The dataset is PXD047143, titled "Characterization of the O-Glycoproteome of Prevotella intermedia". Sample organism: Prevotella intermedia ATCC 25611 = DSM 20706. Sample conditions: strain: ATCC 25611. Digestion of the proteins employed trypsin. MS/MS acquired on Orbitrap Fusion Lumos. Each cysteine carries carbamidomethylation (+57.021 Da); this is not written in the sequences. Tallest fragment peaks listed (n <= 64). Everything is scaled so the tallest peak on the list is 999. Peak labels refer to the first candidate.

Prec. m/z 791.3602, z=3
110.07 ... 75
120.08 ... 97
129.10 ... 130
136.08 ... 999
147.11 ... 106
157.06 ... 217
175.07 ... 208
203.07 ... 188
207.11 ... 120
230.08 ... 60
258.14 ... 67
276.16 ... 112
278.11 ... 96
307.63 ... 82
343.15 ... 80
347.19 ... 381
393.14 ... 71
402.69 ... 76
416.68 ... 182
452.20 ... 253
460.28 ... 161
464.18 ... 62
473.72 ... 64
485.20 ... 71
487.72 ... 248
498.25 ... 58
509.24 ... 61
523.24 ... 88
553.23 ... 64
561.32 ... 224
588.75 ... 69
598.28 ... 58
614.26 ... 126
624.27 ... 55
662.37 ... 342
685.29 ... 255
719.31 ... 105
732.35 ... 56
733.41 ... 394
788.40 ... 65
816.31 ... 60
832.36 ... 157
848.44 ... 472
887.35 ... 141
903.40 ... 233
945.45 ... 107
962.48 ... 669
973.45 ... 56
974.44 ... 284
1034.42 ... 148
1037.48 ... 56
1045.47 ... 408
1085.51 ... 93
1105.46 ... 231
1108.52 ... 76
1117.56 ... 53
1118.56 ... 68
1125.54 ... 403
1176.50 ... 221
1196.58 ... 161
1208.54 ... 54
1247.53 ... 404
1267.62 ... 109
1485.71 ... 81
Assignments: 147.11 = y1 +K, 276.16 = y2 +E, 347.19 = y3 +A, 460.28 = y4 +I, 561.32 = y5 +T, 662.37 = y6 +T, 733.41 = y7 +A, 848.44 = y8 +D, 962.48 = y9 +N, 1125.54 = y10 +Y, 1196.58 = y11 +A, 1267.62 = y12 +A, 1485.71 = y14 +FA, 1085.51 = y20²⁺, 203.07 = b2 +SD, 816.31 = b7, 887.35 = b8 +A, 1034.42 = b9 +F, 1105.46 = b10 +A, 553.23 = b10²⁺, 1176.50 = b11 +A, 588.75 = b11²⁺, 1247.53 = b12 +A, 624.27 = b12²⁺, 129.10 = y1-H2O, 258.14 = y2-H2O, 945.45 = y9-NH3, 1108.52 = y10-NH3, 175.07 = a2, 230.08 = int. ND, 278.11 = int. YN, 393.14 = int. YND, 464.18 = int. AYND, 614.26 = int. PSEYH, 685.29 = int. PSEYHA, 110.07 = immonium H, 120.08 = immonium F, 136.08 = immonium Y
Suggested sequence: SDPSEYHAFAAAYNDATTIAEK [0.99]
Modifications: none
Elemental formula: C104H150N26O38
Calculated monoisotopic mass: 2371.0604 Da
Explained intensity: 70%
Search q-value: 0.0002
Neutral mass: 2371.059 Da
Residues whose order the peaks leave open: S1-D2, P3-H7